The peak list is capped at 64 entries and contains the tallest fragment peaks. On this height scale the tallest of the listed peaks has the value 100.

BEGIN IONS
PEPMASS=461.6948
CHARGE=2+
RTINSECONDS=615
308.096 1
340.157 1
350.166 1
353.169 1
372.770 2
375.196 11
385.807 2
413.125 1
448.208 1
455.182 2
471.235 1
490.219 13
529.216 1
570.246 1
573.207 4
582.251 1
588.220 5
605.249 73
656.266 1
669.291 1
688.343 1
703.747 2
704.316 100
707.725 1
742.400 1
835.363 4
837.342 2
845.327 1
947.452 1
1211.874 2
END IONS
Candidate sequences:
- SMVDDAER: 99%
Formula: C35H59N11O16S; Monoisotopic mass: 921.3862 Da; Error: -12.1 ppm; Matched intensity: 86%; Cleavages seen: 5 of 7; Source protein: Iron-sulfur cluster biogenesis chaperone, mitochondrial (PDIGIT_LOCUS10318, A0A9W4UK86); Protein's organism: Periconia digitata; Order not shown by the fragments: A6-R8
Fragment assignments: 375.196 is y3, 490.219 is y4, 588.220 is y5-NH3, 605.249 is y5, 704.316 is y6, 835.363 is y7

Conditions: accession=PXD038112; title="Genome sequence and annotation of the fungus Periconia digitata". The sample material stems from Periconia digitata. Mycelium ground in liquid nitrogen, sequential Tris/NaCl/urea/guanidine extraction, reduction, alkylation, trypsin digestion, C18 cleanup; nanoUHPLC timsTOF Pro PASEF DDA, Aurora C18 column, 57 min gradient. Recorded for this sample: strain: Y3 (CNCM I-4278); material: mycelium. Proteolysis was carried out with trypsin. MS used: timsTOF Pro.